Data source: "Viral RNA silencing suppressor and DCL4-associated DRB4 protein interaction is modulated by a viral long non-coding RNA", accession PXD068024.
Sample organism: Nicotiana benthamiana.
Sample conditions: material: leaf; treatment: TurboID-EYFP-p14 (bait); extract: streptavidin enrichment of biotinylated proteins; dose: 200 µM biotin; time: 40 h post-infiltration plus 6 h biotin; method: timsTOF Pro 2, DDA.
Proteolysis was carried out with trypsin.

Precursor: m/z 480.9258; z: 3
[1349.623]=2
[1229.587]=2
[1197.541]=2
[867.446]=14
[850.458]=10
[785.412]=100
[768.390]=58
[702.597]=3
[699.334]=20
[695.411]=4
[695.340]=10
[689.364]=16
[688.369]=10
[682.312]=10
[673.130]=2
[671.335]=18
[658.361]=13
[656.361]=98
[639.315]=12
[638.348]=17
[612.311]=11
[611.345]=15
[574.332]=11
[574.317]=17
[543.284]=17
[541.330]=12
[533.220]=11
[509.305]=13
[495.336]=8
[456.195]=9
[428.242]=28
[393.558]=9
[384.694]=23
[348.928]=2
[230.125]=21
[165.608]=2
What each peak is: 574.317 y5+; 688.369 y6+ +N; 785.412 y7+ +P; 428.242 b4+; 541.330 b5+ +I; 656.361 b6+ +D; 867.446 b8+ +PN; 671.335 y6-NH3+; 768.390 y7-NH3+; 384.694 y7-NH3++; 638.348 b6-H2O+; 639.315 b12-NH3++
Peptide candidates:
#1 KGLEIDPNNEALK, probable
PTMs: none | Elemental formula: C62H105N17O22 | Calculated monoisotopic mass: 1439.7620 Da | Share of listed intensity explained: 65% | Measured neutral mass: 1439.756 Da